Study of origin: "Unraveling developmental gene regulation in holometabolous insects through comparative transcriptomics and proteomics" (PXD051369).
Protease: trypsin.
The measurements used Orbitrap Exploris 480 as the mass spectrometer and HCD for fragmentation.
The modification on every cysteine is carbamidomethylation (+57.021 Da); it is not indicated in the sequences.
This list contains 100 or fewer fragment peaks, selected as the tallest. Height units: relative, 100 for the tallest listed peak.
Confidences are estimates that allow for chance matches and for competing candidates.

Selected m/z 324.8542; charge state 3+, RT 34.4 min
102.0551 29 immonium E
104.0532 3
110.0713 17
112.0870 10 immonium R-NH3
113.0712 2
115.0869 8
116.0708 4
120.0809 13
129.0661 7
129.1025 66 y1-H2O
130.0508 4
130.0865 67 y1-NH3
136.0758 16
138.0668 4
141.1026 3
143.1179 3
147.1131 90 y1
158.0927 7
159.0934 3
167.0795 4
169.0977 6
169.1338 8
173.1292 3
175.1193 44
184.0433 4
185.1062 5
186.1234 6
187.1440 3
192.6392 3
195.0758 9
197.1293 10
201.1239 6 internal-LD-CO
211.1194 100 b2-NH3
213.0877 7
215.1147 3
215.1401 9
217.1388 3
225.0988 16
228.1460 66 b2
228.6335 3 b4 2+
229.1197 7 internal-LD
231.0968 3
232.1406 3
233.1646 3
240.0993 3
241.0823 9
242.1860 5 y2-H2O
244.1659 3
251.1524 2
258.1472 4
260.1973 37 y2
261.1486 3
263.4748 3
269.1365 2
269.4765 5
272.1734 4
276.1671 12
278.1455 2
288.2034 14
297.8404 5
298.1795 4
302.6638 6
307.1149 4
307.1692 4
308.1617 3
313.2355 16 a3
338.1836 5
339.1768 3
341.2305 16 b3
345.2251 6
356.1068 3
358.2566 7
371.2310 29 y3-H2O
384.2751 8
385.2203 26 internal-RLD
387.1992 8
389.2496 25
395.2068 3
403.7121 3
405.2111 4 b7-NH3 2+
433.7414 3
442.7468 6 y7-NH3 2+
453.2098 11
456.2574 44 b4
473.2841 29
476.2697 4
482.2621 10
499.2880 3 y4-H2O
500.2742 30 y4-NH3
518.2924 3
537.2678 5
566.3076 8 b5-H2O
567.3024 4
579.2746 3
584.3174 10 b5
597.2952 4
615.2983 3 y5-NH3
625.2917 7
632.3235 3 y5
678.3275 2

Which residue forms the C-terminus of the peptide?
Lysine (K)

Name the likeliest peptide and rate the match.
ARLDQELK
P(correct): 99%

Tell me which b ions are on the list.
b2, b3, b4 and b5.